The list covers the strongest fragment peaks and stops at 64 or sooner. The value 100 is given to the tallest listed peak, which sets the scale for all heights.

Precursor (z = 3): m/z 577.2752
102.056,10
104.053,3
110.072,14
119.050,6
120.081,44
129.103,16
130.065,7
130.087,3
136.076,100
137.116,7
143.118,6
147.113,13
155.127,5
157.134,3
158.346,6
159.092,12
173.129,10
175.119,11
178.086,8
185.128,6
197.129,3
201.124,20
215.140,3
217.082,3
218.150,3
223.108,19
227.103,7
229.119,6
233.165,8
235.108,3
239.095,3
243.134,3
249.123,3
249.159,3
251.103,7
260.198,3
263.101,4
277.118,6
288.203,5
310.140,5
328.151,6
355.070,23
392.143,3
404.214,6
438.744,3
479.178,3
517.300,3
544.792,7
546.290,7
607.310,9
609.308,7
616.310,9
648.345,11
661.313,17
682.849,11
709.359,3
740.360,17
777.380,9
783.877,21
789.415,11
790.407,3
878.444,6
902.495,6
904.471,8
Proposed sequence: YSDFEWLKN[Deamidated]ELER - 99%
Modified residues: deamidation on N9
Formula: C79H112N18O26
Monoisotopic mass: 1728.7995 Da
Precursor mass error: +2.5 ppm
Intensity explained: 55%
Bonds covered: 10 of 12
Taxon: Homo sapiens
Measured neutral mass: 1728.804 Da
Identified fragments: {"E immonium": 102.056, "F immonium": 120.081, "Y immonium": 136.076, "W immonium": 159.092, "y1": 175.119, "int(EL-CO)": 215.140, "a2": 223.108, "int(DF-CO)": 235.108, "int(EL)": 243.134, "int(FE-CO)": 249.123, "b2": 251.103, "int(DF)": 263.101, "int(FE)": 277.118, "int(DFE)": 392.143, "int(SDFE)": 479.178, "y8^2+": 544.792, "y4": 546.290, "y9^2+": 609.308, "y5": 661.313, "y10^2+": 682.849, "y11^2+": 740.360, "y12^2+": 783.877, "y6": 789.415, "y7": 902.495}

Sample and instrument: The material is from Homo sapiens. Proteins were proteolysed with trypsin. The peptide ions were fragmented by HCD.